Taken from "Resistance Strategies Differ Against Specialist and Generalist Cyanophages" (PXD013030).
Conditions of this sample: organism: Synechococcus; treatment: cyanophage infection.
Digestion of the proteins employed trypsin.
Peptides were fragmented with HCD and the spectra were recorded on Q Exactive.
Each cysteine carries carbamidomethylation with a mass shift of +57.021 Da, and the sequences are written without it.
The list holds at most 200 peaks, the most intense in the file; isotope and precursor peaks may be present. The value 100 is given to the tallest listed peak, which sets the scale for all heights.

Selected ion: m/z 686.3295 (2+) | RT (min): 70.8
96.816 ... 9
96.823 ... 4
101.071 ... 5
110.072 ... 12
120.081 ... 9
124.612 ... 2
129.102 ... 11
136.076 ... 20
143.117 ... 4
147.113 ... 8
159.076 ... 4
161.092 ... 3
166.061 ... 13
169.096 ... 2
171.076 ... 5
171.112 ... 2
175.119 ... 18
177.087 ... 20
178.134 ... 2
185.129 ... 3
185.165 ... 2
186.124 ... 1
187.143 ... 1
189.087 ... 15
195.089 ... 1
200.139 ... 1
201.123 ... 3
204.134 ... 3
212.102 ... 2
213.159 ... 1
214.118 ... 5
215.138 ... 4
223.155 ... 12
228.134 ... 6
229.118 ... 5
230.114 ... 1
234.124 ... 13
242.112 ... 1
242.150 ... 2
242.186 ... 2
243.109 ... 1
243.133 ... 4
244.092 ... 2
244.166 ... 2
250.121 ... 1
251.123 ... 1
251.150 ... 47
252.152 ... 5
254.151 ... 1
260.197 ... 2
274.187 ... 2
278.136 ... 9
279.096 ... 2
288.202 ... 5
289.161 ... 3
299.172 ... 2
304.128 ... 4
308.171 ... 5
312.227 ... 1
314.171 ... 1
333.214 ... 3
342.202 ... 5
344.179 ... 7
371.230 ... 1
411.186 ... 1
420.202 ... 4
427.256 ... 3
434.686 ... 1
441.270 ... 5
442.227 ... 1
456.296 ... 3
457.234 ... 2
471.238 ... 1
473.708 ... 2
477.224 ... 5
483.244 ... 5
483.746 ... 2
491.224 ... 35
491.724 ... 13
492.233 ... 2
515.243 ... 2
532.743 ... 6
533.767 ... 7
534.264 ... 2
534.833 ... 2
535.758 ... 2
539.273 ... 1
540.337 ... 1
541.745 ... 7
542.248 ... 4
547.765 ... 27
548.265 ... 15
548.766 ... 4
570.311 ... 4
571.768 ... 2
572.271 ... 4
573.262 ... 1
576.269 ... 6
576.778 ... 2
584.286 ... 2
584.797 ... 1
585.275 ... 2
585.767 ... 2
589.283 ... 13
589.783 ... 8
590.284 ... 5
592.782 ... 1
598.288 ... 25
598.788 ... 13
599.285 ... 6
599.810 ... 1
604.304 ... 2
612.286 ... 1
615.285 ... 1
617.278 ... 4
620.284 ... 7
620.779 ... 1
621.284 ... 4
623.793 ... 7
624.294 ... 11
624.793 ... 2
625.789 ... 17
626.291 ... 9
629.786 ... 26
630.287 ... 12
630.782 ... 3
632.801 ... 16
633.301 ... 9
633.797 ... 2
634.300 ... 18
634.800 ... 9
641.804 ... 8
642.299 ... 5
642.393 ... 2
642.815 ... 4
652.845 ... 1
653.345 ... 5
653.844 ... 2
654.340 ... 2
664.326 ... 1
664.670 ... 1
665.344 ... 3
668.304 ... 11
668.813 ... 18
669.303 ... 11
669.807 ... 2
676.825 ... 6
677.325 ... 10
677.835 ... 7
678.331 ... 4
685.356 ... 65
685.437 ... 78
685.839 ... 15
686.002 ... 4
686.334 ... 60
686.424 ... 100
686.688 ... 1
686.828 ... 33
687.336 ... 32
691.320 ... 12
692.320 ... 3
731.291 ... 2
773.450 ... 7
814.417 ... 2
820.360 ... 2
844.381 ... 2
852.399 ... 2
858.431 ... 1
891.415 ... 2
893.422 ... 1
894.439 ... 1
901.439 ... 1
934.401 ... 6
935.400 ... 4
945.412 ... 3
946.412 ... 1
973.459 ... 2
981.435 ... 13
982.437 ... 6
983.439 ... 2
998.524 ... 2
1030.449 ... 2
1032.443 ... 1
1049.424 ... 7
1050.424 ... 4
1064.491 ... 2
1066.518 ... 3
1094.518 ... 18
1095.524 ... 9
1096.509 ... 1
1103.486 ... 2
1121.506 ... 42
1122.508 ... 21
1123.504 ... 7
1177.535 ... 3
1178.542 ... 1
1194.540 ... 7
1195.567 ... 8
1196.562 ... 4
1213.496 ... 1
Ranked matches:
1. LHGCRPMEITSA	99%
Elemental formula: C56H94N18O18S2 | Monoisotopic mass: 1370.6435 Da | Bonds covered: 8 of 11 | Measured neutral mass: 1370.644 Da | Order not fixed by the main ion series: C4-M7
Fragment ions:
251.150  b(2)
1121.506  y(10)
491.224  b(8)^2
547.765  b(9)^2
629.786  y(11)^2
598.288  b(10)^2
1122.508  y(10) isotope
177.087  y(2)
1094.518  b(9)
632.801  b(11)-H2O^2
548.265  b(9)^2 isotope
189.087  TS internal
491.724  b(8)^2 isotope
981.435  b(8)
589.283  b(10)-H2O^2
598.788  b(10)^2 isotope
630.287  y(11)^2 isotope
223.155  a(2)
110.072  imm(H)
677.325  prec-H2O^2
633.301  b(11)-H2O^2 isotope
278.136  y(3)
1095.524  b(9) isotope
589.783  b(10)-H2O^2 isotope
641.804  b(11)^2
1195.567  b(10)
1123.504  y(10) 2nd isotope
344.179  EIT internal
982.437  b(8) isotope
532.743  y(9)^2
599.285  b(10)^2 2nd isotope
308.171  b(3)
171.076  TS-H2O internal
590.284  b(10)-H2O^2 2nd isotope
252.152  b(2) isotope
215.138  IT internal
572.271  PMEIT internal
243.133  EI internal
159.076  y(2)-H2O
1196.562  b(10) isotope
548.766  b(9)^2 2nd isotope
161.092  TS-CO internal
633.797  b(11)-H2O^2 2nd isotope
1103.486  y(10)-H2O
1064.491  y(9)
852.399  b(7)
983.439  b(8) 2nd isotope
195.089  HG internal
187.143  IT-CO internal